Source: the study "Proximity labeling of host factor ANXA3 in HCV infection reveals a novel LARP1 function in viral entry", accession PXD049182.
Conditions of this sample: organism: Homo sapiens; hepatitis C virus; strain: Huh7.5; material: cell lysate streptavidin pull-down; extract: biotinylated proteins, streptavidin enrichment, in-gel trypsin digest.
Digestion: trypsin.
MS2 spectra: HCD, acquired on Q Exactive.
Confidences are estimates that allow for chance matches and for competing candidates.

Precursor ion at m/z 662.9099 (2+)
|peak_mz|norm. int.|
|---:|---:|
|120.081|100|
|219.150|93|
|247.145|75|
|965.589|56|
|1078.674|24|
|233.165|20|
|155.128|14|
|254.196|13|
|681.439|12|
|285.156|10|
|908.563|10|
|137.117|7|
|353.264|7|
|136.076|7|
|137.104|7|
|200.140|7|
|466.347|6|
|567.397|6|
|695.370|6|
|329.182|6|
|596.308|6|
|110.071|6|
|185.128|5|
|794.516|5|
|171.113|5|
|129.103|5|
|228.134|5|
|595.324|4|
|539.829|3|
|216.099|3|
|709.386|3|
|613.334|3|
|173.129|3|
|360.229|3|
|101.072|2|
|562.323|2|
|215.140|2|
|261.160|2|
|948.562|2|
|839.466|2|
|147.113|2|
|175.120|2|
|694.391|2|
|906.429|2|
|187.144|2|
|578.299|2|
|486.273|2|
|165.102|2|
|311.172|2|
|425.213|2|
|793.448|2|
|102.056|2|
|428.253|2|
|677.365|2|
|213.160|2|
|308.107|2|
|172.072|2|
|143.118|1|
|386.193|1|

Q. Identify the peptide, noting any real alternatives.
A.
1. VFIGNLNTLVVK[+8.0142] [secure, 99%]

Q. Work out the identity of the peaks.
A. 120.081 imm(F), 219.150 a2, 247.145 b2, 965.589 y9, 1078.674 y10, 233.165 int(FI-CO), 155.128 y1, 254.196 y2, 681.439 y6, 285.156 int(IGN), 908.563 y8, 137.117 y1-H2O, 353.264 y3, 200.140 int(NL-CO), 466.347 y4, 567.397 y5, 329.182 int(LNT), 171.113 int(IG), 228.134 int(NL), 216.099 int(NT), 360.229 b3, 215.140 int(TL), 261.160 int(FI), 948.562 y9-NH3, 187.144 int(TL-CO), 311.172 int(LNT-H2O), 428.253 int(NTLV), 213.160 int(LV), 172.072 int(GN), 143.118 int(IG-CO)

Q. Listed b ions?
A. b2 and b3.

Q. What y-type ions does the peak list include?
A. y1, y2, y3, y4, y5, y6, y8, y9 and y10.